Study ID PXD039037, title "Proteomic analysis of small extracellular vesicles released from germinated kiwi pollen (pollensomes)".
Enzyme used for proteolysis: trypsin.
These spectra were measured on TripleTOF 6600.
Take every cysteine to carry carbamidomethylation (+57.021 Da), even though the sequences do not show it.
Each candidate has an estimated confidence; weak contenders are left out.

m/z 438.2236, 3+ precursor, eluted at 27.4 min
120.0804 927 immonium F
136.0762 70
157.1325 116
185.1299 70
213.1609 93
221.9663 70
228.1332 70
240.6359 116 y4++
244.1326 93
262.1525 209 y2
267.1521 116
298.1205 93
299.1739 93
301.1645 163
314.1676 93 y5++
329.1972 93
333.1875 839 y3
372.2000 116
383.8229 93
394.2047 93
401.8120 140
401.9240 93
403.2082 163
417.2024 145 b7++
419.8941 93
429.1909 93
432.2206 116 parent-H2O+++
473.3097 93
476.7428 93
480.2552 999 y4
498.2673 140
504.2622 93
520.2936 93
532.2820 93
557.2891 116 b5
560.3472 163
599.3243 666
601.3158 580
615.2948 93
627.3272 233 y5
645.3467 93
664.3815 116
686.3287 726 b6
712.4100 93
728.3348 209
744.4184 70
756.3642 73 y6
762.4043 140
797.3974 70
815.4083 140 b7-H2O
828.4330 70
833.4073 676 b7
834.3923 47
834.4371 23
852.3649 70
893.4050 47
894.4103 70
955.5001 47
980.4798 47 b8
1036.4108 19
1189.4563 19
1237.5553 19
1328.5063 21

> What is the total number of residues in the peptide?
Its length is 11 residues.

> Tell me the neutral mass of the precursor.
1311.649 Da [(m/z − 1.00728) × 3].

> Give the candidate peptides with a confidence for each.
{"AKEVEEFFASR": 0.99}

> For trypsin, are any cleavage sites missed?
1 in total, after K2.

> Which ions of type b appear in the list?
b5, b6, b7 and b8.

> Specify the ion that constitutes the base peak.
The signal at m/z 480.2552 is annotated y4: the last 4 residues (FASR), charge 1+.

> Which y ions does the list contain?
y2, y3, y4, y5 and y6.